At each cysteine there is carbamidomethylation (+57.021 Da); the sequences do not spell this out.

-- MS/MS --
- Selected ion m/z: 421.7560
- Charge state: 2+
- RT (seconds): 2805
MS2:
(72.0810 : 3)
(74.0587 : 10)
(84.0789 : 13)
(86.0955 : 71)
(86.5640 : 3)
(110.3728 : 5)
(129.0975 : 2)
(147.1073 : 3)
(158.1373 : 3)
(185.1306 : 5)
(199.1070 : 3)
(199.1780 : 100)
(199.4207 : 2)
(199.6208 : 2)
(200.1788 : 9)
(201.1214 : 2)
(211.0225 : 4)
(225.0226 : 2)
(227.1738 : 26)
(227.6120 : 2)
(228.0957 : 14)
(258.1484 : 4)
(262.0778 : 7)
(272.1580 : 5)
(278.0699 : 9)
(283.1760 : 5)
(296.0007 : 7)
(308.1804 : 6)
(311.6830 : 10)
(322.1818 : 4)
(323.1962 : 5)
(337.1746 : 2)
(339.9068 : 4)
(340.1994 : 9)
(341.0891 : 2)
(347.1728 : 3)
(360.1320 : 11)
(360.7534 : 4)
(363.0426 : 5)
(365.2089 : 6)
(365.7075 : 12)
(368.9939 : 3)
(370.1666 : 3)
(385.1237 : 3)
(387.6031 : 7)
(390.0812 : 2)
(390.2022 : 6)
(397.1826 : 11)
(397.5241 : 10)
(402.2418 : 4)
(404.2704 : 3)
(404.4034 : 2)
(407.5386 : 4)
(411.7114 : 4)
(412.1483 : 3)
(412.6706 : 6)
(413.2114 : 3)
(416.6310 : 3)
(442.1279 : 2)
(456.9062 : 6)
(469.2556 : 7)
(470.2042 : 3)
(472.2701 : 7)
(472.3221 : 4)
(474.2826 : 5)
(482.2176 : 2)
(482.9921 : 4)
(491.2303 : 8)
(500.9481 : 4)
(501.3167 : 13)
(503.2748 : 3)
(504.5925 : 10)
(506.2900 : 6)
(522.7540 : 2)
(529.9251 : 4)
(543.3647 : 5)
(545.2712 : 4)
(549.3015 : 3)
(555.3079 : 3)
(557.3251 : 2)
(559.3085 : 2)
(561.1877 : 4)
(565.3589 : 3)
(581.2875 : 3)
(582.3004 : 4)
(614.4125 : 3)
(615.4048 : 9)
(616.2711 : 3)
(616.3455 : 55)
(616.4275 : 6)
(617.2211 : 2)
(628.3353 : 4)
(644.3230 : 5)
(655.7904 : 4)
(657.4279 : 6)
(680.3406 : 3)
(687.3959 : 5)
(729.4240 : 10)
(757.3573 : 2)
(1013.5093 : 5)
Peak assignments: {"a2+": 199.18, "L/I immonium": 86.10, "y5+": 616.35, "b2+": 227.17, "y4+": 501.32, "y6+": 729.42, "a2+ M+1": 200.18, "y3+": 402.24, "V immonium": 72.08, "b5+": 555.31}
Best candidate: IIDVNLR
Assignment confidence: good, 90%
Elemental formula: C37H67N11O11
Monoisotopic mass: 841.5022 Da
Precursor mass error: -5.6 ppm
Observed mass: 841.497 Da

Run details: The sample was sourced from Morus alba. Enzyme used for proteolysis: trypsin. Fragmentation by CID; spectra measured on 6550 iFunnel Q-TOF LC/MS.